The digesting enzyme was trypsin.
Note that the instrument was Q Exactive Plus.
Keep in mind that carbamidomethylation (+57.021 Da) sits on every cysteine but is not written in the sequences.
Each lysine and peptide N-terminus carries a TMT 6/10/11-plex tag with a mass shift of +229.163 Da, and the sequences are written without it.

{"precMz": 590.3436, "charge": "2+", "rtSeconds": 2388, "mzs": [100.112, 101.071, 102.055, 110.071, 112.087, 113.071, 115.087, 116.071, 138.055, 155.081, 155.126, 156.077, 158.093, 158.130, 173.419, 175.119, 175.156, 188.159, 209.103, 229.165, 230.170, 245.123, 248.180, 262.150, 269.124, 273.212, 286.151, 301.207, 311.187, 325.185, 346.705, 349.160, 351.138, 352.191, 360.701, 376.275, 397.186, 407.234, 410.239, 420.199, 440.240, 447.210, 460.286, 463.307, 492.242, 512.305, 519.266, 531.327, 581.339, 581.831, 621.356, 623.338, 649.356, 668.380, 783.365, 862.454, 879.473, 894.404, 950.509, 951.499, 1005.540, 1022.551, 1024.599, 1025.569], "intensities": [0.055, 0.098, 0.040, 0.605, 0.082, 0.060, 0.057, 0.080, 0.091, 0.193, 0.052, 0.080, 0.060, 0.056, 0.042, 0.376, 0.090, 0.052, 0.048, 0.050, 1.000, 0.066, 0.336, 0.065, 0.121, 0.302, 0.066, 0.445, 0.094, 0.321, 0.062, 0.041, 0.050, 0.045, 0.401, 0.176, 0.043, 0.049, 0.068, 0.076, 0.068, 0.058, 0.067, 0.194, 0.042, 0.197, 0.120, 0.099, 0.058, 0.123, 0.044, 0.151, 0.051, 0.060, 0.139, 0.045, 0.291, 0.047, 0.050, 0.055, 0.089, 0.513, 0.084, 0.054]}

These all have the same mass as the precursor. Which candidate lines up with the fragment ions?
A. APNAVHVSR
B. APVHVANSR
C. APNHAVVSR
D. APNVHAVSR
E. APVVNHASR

Chosen: C (APNHAVVSR).

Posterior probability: 99%
Annotation:
m/z 230.170: tag ion
m/z 110.071: H immonium
m/z 301.207: b1
m/z 360.701: b5++
m/z 175.119: y1
m/z 325.185: b4++
m/z 273.212: a1
m/z 879.473: y8
m/z 512.305: b3
m/z 581.831: prec-NH3++
m/z 519.266: internal-PNHAV
m/z 531.327: y5
m/z 112.087: R-NH3 immonium
m/z 420.199: internal-PNHA
m/z 410.239: b6++
m/z 440.240: y8++
m/z 460.286: y4
m/z 245.123: y2-NH3
m/z 262.150: y2
m/z 158.093: y1-NH3
m/z 668.380: y6
m/z 581.339: prec-H2O++
m/z 649.356: b4
m/z 209.103: internal-HA
m/z 862.454: y8-NH3
m/z 352.191: b5-NH3++
m/z 349.160: internal-PNH